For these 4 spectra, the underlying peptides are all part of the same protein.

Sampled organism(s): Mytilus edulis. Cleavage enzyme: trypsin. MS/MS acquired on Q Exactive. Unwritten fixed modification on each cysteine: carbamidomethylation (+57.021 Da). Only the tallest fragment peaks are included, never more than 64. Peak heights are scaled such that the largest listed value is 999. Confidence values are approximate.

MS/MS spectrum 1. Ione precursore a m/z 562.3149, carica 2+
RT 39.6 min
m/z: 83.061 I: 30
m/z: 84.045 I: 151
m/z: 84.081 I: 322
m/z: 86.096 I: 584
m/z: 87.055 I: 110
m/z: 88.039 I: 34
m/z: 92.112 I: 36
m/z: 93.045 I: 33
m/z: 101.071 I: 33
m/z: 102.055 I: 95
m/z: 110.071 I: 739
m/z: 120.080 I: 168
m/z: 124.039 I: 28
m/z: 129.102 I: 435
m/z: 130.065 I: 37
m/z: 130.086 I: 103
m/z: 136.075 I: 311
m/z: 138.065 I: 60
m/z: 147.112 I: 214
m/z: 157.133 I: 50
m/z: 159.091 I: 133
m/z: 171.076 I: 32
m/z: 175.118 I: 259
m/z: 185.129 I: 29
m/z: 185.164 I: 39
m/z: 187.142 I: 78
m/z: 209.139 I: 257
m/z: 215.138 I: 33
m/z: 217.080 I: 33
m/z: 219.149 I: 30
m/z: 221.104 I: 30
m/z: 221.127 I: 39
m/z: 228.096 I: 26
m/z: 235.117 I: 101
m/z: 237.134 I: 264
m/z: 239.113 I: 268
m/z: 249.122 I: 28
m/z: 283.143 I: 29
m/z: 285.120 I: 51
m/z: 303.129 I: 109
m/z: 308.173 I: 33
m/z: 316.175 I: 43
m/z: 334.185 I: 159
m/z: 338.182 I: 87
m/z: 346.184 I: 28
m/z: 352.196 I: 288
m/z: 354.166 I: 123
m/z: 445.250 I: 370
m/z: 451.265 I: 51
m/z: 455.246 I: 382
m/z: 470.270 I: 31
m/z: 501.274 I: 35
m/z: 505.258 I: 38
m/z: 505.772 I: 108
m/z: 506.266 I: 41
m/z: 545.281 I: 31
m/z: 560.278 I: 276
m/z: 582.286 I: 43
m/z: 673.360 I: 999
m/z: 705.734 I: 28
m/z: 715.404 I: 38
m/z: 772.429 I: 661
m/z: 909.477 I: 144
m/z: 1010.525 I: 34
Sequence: ITHVLDVNGR
Confidence: secure, 99%
Fragment matches: 86.096 -> immonium L/I, 87.055 -> immonium N, 88.039 -> immonium D, 110.071 -> immonium H, 175.118 -> y1, 187.142 -> a2, 209.139 -> int(HV-CO), 215.138 -> b2, 221.104 -> int(TH-H2O), 237.134 -> int(HV), 239.113 -> int(TH), 334.185 -> b3-H2O, 338.182 -> int(THV), 346.184 -> y3, 352.196 -> b3, 445.250 -> y4, 451.265 -> b4, 455.246 -> y8^2, 505.772 -> y9^2, 560.278 -> y5, 673.360 -> y6, 772.429 -> y7, 1010.525 -> y9

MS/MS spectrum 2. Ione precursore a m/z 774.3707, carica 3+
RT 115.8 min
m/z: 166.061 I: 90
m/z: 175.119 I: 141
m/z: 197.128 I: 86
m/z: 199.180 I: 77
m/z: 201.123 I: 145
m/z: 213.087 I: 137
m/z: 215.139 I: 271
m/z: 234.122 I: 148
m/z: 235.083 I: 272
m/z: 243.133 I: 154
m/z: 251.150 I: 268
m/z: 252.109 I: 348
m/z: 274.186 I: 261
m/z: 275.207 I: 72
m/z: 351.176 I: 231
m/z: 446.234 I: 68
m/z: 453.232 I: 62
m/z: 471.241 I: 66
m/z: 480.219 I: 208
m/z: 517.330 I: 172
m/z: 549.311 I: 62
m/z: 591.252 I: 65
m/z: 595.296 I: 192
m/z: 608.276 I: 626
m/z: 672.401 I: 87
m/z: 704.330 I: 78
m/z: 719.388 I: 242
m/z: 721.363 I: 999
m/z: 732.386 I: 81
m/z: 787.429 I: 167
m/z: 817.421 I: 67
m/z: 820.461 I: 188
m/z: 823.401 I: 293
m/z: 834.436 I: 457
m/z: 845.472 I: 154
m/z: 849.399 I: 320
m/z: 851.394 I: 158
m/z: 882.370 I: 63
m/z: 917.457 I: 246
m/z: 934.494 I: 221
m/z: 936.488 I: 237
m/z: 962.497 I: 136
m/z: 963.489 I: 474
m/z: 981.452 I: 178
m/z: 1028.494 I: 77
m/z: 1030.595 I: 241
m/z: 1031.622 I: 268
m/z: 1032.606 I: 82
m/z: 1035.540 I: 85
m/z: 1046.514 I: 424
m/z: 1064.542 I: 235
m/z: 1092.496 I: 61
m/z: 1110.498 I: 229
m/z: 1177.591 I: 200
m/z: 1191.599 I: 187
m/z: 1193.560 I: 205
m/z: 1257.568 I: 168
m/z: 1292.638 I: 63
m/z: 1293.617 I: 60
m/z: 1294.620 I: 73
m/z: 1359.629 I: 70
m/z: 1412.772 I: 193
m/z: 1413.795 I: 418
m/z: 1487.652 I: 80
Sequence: NHVEQIIETFEM[Oxidation]DSDELKK
Confidence: secure, 99%
Fragment matches: 215.139 -> int(IE-CO), 235.083 -> b2-NH3, 243.133 -> int(IE), 252.109 -> b2, 275.207 -> y2, 351.176 -> b3, 480.219 -> b4, 517.330 -> y4, 591.252 -> b5-NH3, 608.276 -> b5, 704.330 -> b6-NH3, 719.388 -> y6, 721.363 -> b6, 817.421 -> b7-NH3, 834.436 -> b7, 917.457 -> y8-CH4SO, 963.489 -> b8, 981.452 -> y8, 1046.514 -> b9-H2O, 1064.542 -> b9, 1092.496 -> y9-H2O, 1110.498 -> y9, 1193.560 -> y10-CH4SO, 1257.568 -> y10, 1294.620 -> y11-CH4SO, 1487.652 -> y12

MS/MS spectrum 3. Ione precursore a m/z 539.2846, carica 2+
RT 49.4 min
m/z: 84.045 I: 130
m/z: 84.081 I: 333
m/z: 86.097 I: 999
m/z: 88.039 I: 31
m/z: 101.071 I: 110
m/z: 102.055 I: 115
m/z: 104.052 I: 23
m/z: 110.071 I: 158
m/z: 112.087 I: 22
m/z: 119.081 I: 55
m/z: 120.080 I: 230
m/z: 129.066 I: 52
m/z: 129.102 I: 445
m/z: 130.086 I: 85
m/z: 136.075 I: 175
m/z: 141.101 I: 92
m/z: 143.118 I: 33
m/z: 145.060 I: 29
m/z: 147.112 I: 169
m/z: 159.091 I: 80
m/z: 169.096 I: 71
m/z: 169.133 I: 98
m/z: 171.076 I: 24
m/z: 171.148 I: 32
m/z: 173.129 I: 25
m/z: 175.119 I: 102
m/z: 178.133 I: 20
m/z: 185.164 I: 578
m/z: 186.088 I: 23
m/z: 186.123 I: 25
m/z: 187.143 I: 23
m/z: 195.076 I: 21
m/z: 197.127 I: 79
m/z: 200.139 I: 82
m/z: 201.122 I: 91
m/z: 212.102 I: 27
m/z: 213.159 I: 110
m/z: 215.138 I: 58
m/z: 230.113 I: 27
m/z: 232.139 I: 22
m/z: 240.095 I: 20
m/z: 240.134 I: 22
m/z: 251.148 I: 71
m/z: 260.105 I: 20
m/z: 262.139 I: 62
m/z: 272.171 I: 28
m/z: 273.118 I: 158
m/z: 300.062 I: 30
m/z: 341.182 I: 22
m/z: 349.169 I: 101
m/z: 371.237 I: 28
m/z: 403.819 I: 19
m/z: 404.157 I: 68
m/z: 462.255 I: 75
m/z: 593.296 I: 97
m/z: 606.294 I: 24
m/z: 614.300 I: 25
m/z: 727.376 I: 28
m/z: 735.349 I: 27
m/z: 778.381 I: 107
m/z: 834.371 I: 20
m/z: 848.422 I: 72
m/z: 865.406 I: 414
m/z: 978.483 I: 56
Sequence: VISGQMLSDK
Confidence: secure, 99%
Fragment matches: 84.045 -> immonium Q-NH3, 84.081 -> immonium K-NH3, 86.097 -> immonium L/I, 88.039 -> immonium D, 101.071 -> immonium Q, 104.052 -> immonium M, 129.102 -> y1-H2O, 130.086 -> y1-NH3, 145.060 -> int(SG), 147.112 -> y1, 173.129 -> int(IS-CO), 185.164 -> a2, 186.088 -> int(GQ), 201.122 -> int(IS), 213.159 -> b2, 260.105 -> int(QM), 262.139 -> y2, 273.118 -> int(SGQ), 349.169 -> y3, 404.157 -> int(SGQM), 462.255 -> y4, 593.296 -> y5, 778.381 -> y7, 865.406 -> y8, 978.483 -> y9

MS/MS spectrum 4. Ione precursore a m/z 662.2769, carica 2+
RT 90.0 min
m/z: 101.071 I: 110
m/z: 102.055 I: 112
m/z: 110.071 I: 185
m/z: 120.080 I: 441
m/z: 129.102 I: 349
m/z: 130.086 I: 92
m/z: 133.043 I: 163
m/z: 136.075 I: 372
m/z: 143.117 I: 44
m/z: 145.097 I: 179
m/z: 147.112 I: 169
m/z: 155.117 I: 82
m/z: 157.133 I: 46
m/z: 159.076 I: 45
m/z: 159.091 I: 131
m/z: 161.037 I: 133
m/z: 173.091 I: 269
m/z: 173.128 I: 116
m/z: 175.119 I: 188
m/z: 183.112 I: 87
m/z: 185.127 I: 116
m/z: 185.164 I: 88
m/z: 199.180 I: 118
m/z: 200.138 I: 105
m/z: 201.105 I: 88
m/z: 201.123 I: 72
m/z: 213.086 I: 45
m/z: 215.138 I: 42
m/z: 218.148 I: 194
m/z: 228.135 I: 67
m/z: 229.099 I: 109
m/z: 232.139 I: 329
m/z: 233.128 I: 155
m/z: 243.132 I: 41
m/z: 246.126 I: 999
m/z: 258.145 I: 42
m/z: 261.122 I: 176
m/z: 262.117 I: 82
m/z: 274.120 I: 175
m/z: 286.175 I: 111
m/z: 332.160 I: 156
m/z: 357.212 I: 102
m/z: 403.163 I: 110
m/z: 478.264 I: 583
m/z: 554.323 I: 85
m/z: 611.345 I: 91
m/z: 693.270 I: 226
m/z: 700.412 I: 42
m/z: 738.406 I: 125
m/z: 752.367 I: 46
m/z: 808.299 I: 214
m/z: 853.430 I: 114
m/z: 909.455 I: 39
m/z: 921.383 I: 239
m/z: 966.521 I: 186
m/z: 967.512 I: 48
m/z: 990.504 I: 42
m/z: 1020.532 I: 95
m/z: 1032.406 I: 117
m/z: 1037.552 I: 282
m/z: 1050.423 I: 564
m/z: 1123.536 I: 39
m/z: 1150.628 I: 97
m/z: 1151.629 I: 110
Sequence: CIELDCWDGR
Confidence: secure, 99%
Fragment matches: 102.055 -> immonium E, 133.043 -> a1, 159.091 -> immonium W, 175.119 -> y1, 232.139 -> y2, 246.126 -> a2, 274.120 -> b2, 403.163 -> b3, 693.270 -> y5, 808.299 -> y6, 921.383 -> y7, 1032.406 -> y8-H2O, 1050.423 -> y8

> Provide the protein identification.
1-phosphatidylinositol 4,5-bisphosphate phosphodiesterase (MEDL_34141, A0A8S3SHQ6).

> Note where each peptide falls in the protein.
ITHVLDVNGR (160-169), CIELDCWDGR (363-372), VISGQMLSDK (693-702), NHVEQIIETFEMDSDELKK (1085-1103).

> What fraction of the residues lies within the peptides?
49 of the 1210 residues, or 4%.